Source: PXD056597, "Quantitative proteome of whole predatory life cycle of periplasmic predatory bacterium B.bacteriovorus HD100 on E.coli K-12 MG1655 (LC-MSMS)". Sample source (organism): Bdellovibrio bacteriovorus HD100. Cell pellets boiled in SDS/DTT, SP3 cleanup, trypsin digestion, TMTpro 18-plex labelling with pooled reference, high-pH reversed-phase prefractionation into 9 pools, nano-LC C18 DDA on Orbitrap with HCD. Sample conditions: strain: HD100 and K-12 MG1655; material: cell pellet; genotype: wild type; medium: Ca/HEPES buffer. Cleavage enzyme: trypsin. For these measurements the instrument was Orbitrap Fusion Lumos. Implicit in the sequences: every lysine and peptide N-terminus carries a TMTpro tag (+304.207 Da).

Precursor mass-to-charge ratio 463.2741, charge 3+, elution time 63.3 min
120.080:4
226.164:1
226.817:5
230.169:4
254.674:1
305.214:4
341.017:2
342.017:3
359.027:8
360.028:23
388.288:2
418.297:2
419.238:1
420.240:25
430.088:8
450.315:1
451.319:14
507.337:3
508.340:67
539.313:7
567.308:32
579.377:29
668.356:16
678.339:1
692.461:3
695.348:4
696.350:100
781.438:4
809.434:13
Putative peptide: DFELAGK, probability 99%
Modified residues: only the fixed ones | Elemental formula: C51[13C]14H104N10[15N]4O18 | Theoretical neutral mass: 1386.8004 Da | Mass error: +0.0 ppm | Explained intensity: 83% | Cleavages seen: 6 of 6 | Protein match: Phosphoglycerate kinase (pgk, P62410) | Taxon: Bdellovibrio bacteriovorus | Observed mass: 1386.800 Da
Interpreted peaks:
120.080:4 F immonium
226.164:1 y1 2+
226.817:5 unassigned
230.169:4 unassigned
254.674:1 y2 2+
305.214:4 whole tag
341.017:2 unassigned
342.017:3 unassigned
359.027:8 unassigned
360.028:23 unassigned
388.288:2 unassigned
418.297:2 unassigned
419.238:1 unassigned
420.240:25 b1
430.088:8 unassigned
450.315:1 unassigned
451.319:14 y1
507.337:3 unassigned
508.340:67 y2
539.313:7 a2
567.308:32 b2
579.377:29 y3
668.356:16 a3
678.339:1 b3-H2O
692.461:3 y4
695.348:4 unassigned
696.350:100 b3
781.438:4 a4
809.434:13 b4